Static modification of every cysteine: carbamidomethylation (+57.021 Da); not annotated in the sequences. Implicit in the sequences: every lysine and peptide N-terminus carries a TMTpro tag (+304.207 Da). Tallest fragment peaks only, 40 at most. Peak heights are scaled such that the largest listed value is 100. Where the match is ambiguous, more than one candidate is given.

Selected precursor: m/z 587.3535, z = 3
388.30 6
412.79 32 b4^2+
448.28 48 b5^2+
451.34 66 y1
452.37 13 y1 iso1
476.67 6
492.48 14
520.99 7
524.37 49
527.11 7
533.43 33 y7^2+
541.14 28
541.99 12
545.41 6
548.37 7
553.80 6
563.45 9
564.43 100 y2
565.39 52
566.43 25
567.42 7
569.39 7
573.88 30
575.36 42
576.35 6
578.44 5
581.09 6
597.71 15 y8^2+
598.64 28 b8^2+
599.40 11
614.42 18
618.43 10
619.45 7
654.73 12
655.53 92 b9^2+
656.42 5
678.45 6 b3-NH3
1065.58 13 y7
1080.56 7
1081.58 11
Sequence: VYQEASTILK (confidence 0.99)
PTMs: only the fixed ones
Theoretical neutral mass: 1759.0377 Da
Precursor error: +0.6 ppm
Explained intensity: 51%
Bonds covered: 6 of 9
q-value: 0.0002
Species: Homo sapiens
Measured neutral mass: 1759.039 Da
Residues whose order the peaks leave open: V1-Y2, S6-I8

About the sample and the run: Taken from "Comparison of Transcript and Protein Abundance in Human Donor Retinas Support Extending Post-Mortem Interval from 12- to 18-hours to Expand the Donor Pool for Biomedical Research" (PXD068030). In terms of species, the sample is from Homo sapiens. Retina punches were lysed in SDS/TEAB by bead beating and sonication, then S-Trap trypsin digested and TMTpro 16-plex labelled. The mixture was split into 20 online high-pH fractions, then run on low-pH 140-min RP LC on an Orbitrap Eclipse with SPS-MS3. Sample details: material: retina (macular punch inferior to fovea); mixed in multiplex: post-mortem interval 12 h and 18 h, 7 donors; fraction: high pH fraction 29% acetonitrile. Proteins were cut into peptides with trypsin. Spectra from Orbitrap Eclipse, fragmentation method CID. The fragment scans are low resolution (about ±0.5 m/z).